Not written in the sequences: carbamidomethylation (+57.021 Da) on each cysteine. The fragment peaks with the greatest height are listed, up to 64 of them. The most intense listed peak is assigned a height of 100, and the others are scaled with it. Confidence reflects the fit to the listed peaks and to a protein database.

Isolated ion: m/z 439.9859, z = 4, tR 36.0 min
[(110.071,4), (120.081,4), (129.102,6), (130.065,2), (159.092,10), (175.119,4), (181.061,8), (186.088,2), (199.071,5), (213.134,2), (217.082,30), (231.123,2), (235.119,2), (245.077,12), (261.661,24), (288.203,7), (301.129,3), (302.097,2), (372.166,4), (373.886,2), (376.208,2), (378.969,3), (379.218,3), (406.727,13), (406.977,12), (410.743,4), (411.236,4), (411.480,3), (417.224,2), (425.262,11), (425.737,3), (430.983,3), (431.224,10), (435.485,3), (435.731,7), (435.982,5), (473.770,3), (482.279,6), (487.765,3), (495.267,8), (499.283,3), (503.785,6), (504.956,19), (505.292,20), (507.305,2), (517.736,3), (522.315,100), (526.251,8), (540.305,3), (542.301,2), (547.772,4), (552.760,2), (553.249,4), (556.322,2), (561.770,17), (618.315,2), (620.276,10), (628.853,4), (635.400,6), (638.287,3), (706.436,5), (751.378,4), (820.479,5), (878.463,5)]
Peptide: DEGAKHIWNALPHLR (secure, 99%)
Chemical formula: C79H121N25O21 | Error: -1.4 ppm | Matched intensity: 76% | Backbone bonds with an ion: 12 of 14
Explained peaks: 175.119 (y1 +R); 288.203 (y2 +L); 425.262 (y3 +H); 213.134 (y3++); 522.315 (y4 +P); 261.661 (y4++); 635.400 (y5 +L); 706.436 (y6 +A); 820.479 (y7 +N); 410.743 (y7++); 503.785 (y8++ +W); 373.886 (y9+++ +I); 628.853 (y10++ +H); 504.956 (y13+++ +GAK); 378.969 (y13++++); 245.077 (b2 +DE); 302.097 (b3 +G); 638.287 (b6 +AKH); 751.378 (b7 +I); 526.251 (b9++ +WN); 561.770 (b10++ +A); 618.315 (b11++ +L); 505.292 (y4-NH3); 495.267 (y8-NH3++); 620.276 (b6-H2O); 517.736 (b9-NH3++); 552.760 (b10-H2O++); 217.082 (a2); 435.485 (precursor-H2O++++); 435.731 (precursor-NH3++++); 186.088 (internal NA); 235.119 (internal PH); 301.129 (internal WN); 372.166 (internal WNA); 110.071 (H immonium); 159.092 (W immonium); 379.218 (y13++++ 13C); 435.982 (precursor-NH3++++ 13C)

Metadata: The sample: run type: standard. For these spectra the fragmentation method was HCD. Material: synthetic peptides.